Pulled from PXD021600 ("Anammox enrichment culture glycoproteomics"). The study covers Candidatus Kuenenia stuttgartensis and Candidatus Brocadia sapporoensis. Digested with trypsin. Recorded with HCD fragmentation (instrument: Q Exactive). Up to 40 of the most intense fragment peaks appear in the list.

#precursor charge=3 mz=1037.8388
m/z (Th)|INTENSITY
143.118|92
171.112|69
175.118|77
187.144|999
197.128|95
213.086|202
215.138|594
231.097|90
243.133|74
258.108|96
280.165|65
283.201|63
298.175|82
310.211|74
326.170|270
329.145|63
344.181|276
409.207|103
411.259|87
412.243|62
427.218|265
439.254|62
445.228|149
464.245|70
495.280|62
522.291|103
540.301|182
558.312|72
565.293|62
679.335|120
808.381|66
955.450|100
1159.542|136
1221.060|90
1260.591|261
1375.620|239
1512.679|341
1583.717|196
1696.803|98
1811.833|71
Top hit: TLETLLGLQEAMDLAHDTGFFENTTTSR
Chance of being right: 99%
Formula: C134H211N35O48S; Monoisotopic mass: 3110.4866 Da; Intensity explained: 88%; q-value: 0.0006; From protein: SHSP domain-containing protein (kuste3991, Q1Q419); Protein positions: 7-34; Precursor neutral mass: 3110.495 Da
Fragment ions: 175.12: y1 | 464.25: y4 | 565.29: y5 | 679.34: y6 | 808.38: y7 | 955.45: y8 | 1159.54: y10 | 1260.59: y11 | 1375.62: y12 | 1512.68: y13 | 1583.72: y14 | 1696.80: y15 | 1811.83: y16 | 1221.06: y22++ | 215.14: b2 | 344.18: b3 | 445.23: b4 | 558.31: b5 | 197.13: b2-H2O | 326.17: b3-H2O | 427.22: b4-H2O | 540.30: b5-H2O | 187.14: a2 | 143.12: int LG-CO | 171.11: int LG | 213.09: int ET-H2O | 231.10: int ET | 243.13: int LE | 258.11: int QE | 329.15: int QEA